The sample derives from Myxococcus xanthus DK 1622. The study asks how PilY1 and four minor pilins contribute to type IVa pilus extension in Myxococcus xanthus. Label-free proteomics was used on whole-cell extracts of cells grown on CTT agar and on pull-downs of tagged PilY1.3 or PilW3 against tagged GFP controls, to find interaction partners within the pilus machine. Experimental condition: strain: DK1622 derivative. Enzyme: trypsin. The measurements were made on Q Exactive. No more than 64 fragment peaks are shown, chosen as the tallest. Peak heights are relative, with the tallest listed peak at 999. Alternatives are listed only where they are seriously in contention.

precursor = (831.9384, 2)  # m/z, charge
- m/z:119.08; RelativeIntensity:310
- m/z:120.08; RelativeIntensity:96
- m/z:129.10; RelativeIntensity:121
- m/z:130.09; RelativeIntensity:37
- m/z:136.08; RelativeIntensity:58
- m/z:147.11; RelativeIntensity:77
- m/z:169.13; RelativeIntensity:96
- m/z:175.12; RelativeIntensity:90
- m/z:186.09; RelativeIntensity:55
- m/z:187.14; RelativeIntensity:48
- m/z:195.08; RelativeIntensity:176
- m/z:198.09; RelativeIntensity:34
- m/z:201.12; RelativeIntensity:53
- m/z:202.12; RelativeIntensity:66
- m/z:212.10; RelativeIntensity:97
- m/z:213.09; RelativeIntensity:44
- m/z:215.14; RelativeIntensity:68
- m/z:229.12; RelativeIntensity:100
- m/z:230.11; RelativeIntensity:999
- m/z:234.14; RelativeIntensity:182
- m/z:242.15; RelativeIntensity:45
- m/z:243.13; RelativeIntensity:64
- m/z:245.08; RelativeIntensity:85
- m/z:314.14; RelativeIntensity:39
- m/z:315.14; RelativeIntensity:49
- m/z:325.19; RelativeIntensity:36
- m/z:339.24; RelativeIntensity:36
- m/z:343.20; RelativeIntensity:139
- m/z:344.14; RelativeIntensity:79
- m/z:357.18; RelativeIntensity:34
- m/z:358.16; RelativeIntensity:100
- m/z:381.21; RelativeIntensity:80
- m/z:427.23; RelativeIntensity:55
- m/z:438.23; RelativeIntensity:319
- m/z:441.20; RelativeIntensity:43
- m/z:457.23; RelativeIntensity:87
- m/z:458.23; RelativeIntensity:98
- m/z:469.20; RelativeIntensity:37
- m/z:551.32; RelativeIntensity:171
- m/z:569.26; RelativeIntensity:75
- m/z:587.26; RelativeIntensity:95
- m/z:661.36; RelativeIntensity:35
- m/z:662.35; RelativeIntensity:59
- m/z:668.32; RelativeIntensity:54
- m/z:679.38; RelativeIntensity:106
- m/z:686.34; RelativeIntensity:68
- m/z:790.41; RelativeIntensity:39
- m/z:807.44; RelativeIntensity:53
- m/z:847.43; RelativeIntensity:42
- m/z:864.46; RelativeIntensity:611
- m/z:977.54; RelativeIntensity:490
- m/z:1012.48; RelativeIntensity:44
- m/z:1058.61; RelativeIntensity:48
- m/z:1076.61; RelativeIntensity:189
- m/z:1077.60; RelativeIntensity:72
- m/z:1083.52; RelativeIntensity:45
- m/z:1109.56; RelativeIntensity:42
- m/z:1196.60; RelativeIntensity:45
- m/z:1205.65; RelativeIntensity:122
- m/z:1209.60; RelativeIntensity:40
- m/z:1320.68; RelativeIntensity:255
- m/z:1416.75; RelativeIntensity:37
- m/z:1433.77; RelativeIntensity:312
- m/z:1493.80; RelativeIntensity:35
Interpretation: TQLDEVLGQQIGFSK
Match confidence: 99%
Theoretical neutral mass: 1661.8625 Da
Precursor mass error: -0.1 ppm
Explained intensity: 80%
Cleavages seen: 13 of 14
Species: Myxococcus xanthus
Neutral mass: 1661.862 Da
Residues whose order the peaks leave open: T1-Q2
Interpreted peaks:
- m/z:119.08; RelativeIntensity:310; assignment:none
- m/z:120.08; RelativeIntensity:96; assignment:imm. F
- m/z:129.10; RelativeIntensity:121; assignment:y1-H2O
- m/z:130.09; RelativeIntensity:37; assignment:y1-NH3
- m/z:136.08; RelativeIntensity:58; assignment:none
- m/z:147.11; RelativeIntensity:77; assignment:y1
- m/z:169.13; RelativeIntensity:96; assignment:none
- m/z:175.12; RelativeIntensity:90; assignment:none
- m/z:186.09; RelativeIntensity:55; assignment:int. GQ
- m/z:187.14; RelativeIntensity:48; assignment:none
- m/z:195.08; RelativeIntensity:176; assignment:none
- m/z:198.09; RelativeIntensity:34; assignment:none
- m/z:201.12; RelativeIntensity:53; assignment:int. LD-CO
- m/z:202.12; RelativeIntensity:66; assignment:a2
- m/z:212.10; RelativeIntensity:97; assignment:b2-H2O
- m/z:213.09; RelativeIntensity:44; assignment:b2-NH3
- m/z:215.14; RelativeIntensity:68; assignment:none
- m/z:229.12; RelativeIntensity:100; assignment:int. LD
- m/z:230.11; RelativeIntensity:999; assignment:b2
- m/z:234.14; RelativeIntensity:182; assignment:y2
- m/z:242.15; RelativeIntensity:45; assignment:int. QL
- m/z:243.13; RelativeIntensity:64; assignment:none
- m/z:245.08; RelativeIntensity:85; assignment:int. DE
- m/z:314.14; RelativeIntensity:39; assignment:int. GQQ
- m/z:315.14; RelativeIntensity:49; assignment:none
- m/z:325.19; RelativeIntensity:36; assignment:b3-H2O
- m/z:339.24; RelativeIntensity:36; assignment:none
- m/z:343.20; RelativeIntensity:139; assignment:b3
- m/z:344.14; RelativeIntensity:79; assignment:int. DEV
- m/z:357.18; RelativeIntensity:34; assignment:int. QLD
- m/z:358.16; RelativeIntensity:100; assignment:int. LDE
- m/z:381.21; RelativeIntensity:80; assignment:y3
- m/z:427.23; RelativeIntensity:55; assignment:int. LGQQ
- m/z:438.23; RelativeIntensity:319; assignment:y4
- m/z:441.20; RelativeIntensity:43; assignment:b4-NH3
- m/z:457.23; RelativeIntensity:87; assignment:int. LDEV
- m/z:458.23; RelativeIntensity:98; assignment:b4
- m/z:469.20; RelativeIntensity:37; assignment:none
- m/z:551.32; RelativeIntensity:171; assignment:y5
- m/z:569.26; RelativeIntensity:75; assignment:b5-H2O
- m/z:587.26; RelativeIntensity:95; assignment:b5
- m/z:661.36; RelativeIntensity:35; assignment:none
- m/z:662.35; RelativeIntensity:59; assignment:y6-NH3
- m/z:668.32; RelativeIntensity:54; assignment:b6-H2O
- m/z:679.38; RelativeIntensity:106; assignment:y6
- m/z:686.34; RelativeIntensity:68; assignment:b6
- m/z:790.41; RelativeIntensity:39; assignment:y7-NH3
- m/z:807.44; RelativeIntensity:53; assignment:y7
- m/z:847.43; RelativeIntensity:42; assignment:y8-NH3
- m/z:864.46; RelativeIntensity:611; assignment:y8
- m/z:977.54; RelativeIntensity:490; assignment:y9
- m/z:1012.48; RelativeIntensity:44; assignment:none
- m/z:1058.61; RelativeIntensity:48; assignment:none
- m/z:1076.61; RelativeIntensity:189; assignment:y10
- m/z:1077.60; RelativeIntensity:72; assignment:none
- m/z:1083.52; RelativeIntensity:45; assignment:none
- m/z:1109.56; RelativeIntensity:42; assignment:none
- m/z:1196.60; RelativeIntensity:45; assignment:none
- m/z:1205.65; RelativeIntensity:122; assignment:y11
- m/z:1209.60; RelativeIntensity:40; assignment:none
- m/z:1320.68; RelativeIntensity:255; assignment:y12
- m/z:1416.75; RelativeIntensity:37; assignment:y13-NH3
- m/z:1433.77; RelativeIntensity:312; assignment:y13
- m/z:1493.80; RelativeIntensity:35; assignment:none